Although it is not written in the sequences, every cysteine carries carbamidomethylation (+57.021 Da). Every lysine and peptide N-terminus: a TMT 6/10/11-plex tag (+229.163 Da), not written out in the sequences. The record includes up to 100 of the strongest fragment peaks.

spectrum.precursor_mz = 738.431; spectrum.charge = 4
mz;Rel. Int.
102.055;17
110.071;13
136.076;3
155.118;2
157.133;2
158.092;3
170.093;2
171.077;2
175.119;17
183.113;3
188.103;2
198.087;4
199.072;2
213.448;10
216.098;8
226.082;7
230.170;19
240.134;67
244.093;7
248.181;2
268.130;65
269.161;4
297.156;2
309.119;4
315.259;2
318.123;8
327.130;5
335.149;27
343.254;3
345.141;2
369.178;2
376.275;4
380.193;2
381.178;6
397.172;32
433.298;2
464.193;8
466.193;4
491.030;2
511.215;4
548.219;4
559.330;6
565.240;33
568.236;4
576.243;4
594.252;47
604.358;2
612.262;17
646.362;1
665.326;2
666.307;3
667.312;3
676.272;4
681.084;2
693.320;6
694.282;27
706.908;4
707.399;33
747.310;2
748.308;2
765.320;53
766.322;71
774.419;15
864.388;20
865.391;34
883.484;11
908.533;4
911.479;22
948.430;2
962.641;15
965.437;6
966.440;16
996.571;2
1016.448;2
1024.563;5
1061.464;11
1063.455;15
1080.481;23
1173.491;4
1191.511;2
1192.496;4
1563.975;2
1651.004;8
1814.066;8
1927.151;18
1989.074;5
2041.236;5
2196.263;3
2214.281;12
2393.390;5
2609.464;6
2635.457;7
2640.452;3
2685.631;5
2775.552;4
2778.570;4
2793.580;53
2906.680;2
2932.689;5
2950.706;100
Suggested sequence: ITDSAGHILYSKEDATKGK [0.90]
Modifications: only the fixed ones
Chemical formula: C120[13C]16H224N28[15N]4O39
Calculated monoisotopic mass: 2949.6947 Da
Share of listed intensity explained: 24%
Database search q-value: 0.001
Source protein: Transmembrane emp24 domain-containing protein 10 (TMED10, P49755)
Species: Homo sapiens
Precursor neutral mass: 2949.695 Da
Residues the ladder does not order: T2-D3, A5-G6, K12-D14, A15-K17
Peak labels: {"p": 2950.706, "b(7)": 911.479, "intact tag": 230.170, "y(11)": 1927.151, "E immonium": 102.055, "y(5)": 962.641, "b(6)": 774.419, "H immonium": 110.071, "a(7)": 883.484, "y(10)": 1814.066, "y(9)": 1651.004, "b(3)": 559.330, "b(14)": 1989.074, "b(8)": 1024.563, "y(1)": 376.275, "b(1)": 343.254, "Y immonium": 136.076, "a(1)": 315.259, "y(2)": 433.298, "a(8)": 996.571, "y(8)": 1563.975, "b(4)": 646.362}

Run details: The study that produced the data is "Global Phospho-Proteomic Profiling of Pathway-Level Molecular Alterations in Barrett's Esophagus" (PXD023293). Sampled organism(s): Homo sapiens. Sample conditions: material: esophageal biopsy; multiplexed: Barrett's esophagus, paired adjacent normal and non-Barrett's control biopsies. Proteins were digested with trypsin. Which instrument? Q Exactive HF-X. The software merged each recognised isotope cluster into one peak at charge 1.